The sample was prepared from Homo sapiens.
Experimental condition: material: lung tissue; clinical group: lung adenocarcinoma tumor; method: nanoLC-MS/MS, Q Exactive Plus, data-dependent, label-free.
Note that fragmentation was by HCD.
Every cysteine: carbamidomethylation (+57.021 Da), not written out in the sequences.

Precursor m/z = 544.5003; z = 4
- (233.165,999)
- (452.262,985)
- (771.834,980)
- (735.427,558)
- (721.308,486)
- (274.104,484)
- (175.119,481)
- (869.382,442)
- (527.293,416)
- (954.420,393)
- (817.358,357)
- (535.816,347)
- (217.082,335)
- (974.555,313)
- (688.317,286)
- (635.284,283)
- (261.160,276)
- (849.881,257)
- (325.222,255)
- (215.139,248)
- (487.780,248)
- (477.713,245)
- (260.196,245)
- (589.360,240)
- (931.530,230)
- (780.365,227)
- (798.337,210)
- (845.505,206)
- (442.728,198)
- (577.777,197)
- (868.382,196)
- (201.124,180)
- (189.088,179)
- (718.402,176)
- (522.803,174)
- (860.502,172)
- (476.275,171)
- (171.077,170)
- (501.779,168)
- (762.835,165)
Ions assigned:
175.119  y1
688.317  y6
817.358  y7
954.420  y8
477.713  y8(2+)
577.777  y10(2+)
635.284  y11(2+)
721.308  y13(2+)
771.834  y14(2+)
849.881  y16(2+)
261.160  b2
762.835  y14-18(2+)
233.165  a2
189.088  internal TD-28
201.124  internal VT
215.139  internal LT
217.082  internal TD
274.104  internal TDG
Peptide call: FLTDGVTGN[+0.9840]DSLHESAHSMR
Match probability: 99%
Modifications: deamidation on N9; Chemical formula: C90H139N27O34S; Monoisotopic mass: 2173.9698 Da; From protein: Collagen alpha-2(VI) chain (COL6A2, P12110); Position in protein: 946-965; Taxon: Homo sapiens